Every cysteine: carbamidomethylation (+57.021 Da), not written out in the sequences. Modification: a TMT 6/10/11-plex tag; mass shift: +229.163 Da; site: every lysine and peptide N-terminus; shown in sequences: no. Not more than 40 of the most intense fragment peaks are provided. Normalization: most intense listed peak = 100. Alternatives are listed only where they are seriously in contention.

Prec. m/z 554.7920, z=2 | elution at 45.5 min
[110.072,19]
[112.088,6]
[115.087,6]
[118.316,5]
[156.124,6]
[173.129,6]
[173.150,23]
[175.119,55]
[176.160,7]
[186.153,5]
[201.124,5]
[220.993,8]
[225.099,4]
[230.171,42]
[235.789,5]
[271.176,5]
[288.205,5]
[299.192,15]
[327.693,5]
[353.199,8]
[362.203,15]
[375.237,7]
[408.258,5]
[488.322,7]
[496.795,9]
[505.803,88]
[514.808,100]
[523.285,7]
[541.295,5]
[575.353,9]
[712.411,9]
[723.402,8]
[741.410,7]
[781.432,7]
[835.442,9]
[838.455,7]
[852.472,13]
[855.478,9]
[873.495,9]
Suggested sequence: S(+79.97)HSLSIR [0.99]
Modifications: phosphorylation on S1 | Theoretical neutral mass: 1107.5641 Da | Error: +4.9 ppm | Explained intensity: 52% | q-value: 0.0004 | Source protein: WD repeat-containing protein 37 (Wdr37, Q8CBE3) | Residues: 20-26
Interpreted peaks: 175.119 = y1; 288.205 = y2; 375.237 = y3; 488.322 = y4; 575.353 = y5; 712.411 = y6; 271.176 = y2-NH3; 523.285 = b3-H3PO4; 723.402 = b5-H3PO4; 362.203 = b5-H3PO4++; 505.803 = parent-H3PO4++; 173.129 = internal-SL-CO; 201.124 = internal-SL; 225.099 = internal-HS; 110.072 = imm. H; 112.088 = imm. R-NH3; 230.171 = intact tag

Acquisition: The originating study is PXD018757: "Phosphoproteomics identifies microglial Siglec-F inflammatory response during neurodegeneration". In terms of species, the sample is from Mus musculus. Phosphoproteomics of mouse models of neurodegeneration (CK-p25, 5XFAD, Tau P301S) in hippocampus and cortex, compared with wild-type or control mice. TMT-multiplexed peptides were enriched for phosphotyrosine, MAPK/CDK substrate motifs or global phosphopeptides. Recorded for this sample: method: TMT labelled, phosphopeptide enrichment, LC-MS/MS. Enzymatic digestion was performed using trypsin. Fragmented using HCD.